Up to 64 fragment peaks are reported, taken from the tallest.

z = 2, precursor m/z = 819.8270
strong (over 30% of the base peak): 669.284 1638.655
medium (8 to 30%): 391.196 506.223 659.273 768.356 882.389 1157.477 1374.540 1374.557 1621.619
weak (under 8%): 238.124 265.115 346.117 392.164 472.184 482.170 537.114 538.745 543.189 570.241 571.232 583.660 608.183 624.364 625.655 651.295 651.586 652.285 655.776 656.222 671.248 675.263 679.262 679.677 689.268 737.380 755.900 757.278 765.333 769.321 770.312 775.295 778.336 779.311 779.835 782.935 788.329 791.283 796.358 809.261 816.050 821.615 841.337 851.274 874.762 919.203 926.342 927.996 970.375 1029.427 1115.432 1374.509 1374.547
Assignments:
- p, 1638.655
- y5, 669.284
- y9, 1157.477
- y11, 1374.540
- y7, 882.389
- y4, 506.223
- y3, 391.196
- y10++, 659.273
- y6, 768.356
- y11-NH3++, 679.262
- b2, 265.115
- int(GC(+57.02)Q), 346.117
- b8, 970.375
- y8, 1029.427
- b4, 482.170
- b6, 757.278
- y9-H2O++, 570.241
- b9-H2O, 1115.432
Candidate: TYGC(+57.02)QM(+15.99)NVYDSER
Estimated confidence: very strong, 99%
PTMs: carbamidomethylation on C4 and oxidation on M6
Elemental formula: C66H99N19O26S2
Bonds covered: 9 of 12
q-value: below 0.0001
Residues the ladder does not order: T1-Y2, S11-R13

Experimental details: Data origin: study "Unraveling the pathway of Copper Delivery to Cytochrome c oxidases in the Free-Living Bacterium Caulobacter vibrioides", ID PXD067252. Taxonomy: Caulobacter vibrioides NA1000. Conditions of this sample: strain: NA1000; material: whole cells. The enzyme used for digestion was trypsin. The peptides were measured on timsTOF Pro.